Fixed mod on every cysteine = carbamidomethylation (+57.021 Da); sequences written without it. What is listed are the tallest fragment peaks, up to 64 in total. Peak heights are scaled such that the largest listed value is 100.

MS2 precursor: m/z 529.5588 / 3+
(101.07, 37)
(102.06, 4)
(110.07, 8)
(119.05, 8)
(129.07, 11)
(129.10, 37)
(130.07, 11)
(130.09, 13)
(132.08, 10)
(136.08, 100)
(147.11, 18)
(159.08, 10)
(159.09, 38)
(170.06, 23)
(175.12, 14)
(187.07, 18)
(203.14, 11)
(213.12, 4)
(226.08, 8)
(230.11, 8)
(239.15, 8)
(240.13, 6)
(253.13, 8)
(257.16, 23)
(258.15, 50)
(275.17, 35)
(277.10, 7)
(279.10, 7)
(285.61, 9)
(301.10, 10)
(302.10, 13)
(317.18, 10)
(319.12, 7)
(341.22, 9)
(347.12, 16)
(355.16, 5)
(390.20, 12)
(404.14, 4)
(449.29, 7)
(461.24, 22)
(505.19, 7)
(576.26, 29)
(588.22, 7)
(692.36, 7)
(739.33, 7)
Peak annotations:
| m/z | ion |
|---|---|
| 147.11 | y1 +K |
| 275.17 | y2 +Q |
| 390.20 | y3 +D |
| 461.24 | y4 +A |
| 576.26 | y5 +D |
| 739.33 | y6 +Y |
| 347.12 | b2 +WC |
| 404.14 | b3 +G |
| 505.19 | b4 +T |
| 129.10 | y1-H2O |
| 130.09 | y1-NH3 |
| 257.16 | y2-H2O |
| 258.15 | y2-NH3 |
| 588.22 | b5-H2O |
| 319.12 | a2 |
| 159.08 | internal-GT |
| 187.07 | internal-DA |
| 230.11 | internal-TQ |
| 279.10 | internal-YD |
| 302.10 | internal-DAD |
| 101.07 | immonium Q |
| 136.08 | immonium Y |
| 159.09 | immonium W |
Hits:
1. WCGTTQNYDADQK - almost certain
Chemical formula: C66H95N19O25S; Monoisotopic mass: 1585.6467 Da; Explained intensity: 72%; Bond coverage: 9 of 12; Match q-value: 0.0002; Source protein: Fibronectin (FN1, Q28377); Location: 445-457; Observed mass: 1585.655 Da; Order not shown by the fragments: W1-C2, T5-N7

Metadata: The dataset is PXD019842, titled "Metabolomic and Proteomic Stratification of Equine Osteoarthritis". Sample origin: Equus caballus. Synovial fluid from horses with varying osteoarthritis severity was analysed by label-free proteomics, both native and after ProteoMiner depletion. The study aims to find protein markers that stratify osteoarthritis severity. Synovial fluid treated with hyaluronidase and filtered; native or ProteoMiner-depleted; trypsin (plus Lys-C for depleted) digestion; nanoLC Q Exactive, 60, 90 or 120 min gradients. Recorded for this sample: material: synovial fluid; extract: ProteoMiner depleted. Protease: trypsin. Instrument | Q Exactive.